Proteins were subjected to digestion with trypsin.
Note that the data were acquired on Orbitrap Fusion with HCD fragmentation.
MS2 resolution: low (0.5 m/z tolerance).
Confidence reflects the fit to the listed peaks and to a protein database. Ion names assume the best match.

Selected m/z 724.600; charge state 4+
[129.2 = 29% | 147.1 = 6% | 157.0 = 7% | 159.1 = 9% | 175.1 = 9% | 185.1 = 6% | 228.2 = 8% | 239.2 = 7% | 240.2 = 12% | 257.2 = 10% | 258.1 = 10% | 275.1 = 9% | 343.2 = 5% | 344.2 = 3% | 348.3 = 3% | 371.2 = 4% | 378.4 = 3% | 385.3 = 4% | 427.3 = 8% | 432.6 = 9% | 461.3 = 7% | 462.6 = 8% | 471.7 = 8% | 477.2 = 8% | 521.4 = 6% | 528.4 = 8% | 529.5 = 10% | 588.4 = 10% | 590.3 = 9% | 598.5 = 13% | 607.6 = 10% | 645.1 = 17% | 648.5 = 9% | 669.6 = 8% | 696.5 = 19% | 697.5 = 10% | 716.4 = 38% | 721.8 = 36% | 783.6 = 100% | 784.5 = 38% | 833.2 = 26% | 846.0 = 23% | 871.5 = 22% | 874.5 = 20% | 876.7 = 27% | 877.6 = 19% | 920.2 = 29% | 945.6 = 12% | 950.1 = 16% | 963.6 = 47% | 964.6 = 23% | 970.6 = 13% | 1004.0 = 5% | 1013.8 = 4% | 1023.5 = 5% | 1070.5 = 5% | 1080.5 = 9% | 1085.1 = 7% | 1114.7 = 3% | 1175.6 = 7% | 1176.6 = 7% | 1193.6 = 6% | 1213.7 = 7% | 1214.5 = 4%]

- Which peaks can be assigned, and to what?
  y1 +K (147.1); y4 +GTR (461.3); y5 +H (598.5); y6(2+) +S (343.2); y11 (1175.6); y11(2+) (588.4); y12(2+) +L (645.1); y13(2+) +C (696.5); y15(2+) +SS (783.6); y16(2+) +V (833.2); y17(2+) +S (876.7); y18(2+) +S (920.2); y19(2+) +S (963.6); b2 +KQ (257.2); b6 (669.6); b8 +DS (871.5); b9 +V (970.6); b10(2+) +S (529.5); y10-H2O (1070.5); b2-H2O (239.2); b2-NH3 (240.2); b12-H2O (1213.7); a5 (528.4); y1-H2O or b2(2+) (129.2); b12-H2O+i (1214.5)

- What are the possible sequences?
  KQPDSLDSVSSSVSSCLSNTTSSHGTRK (99%)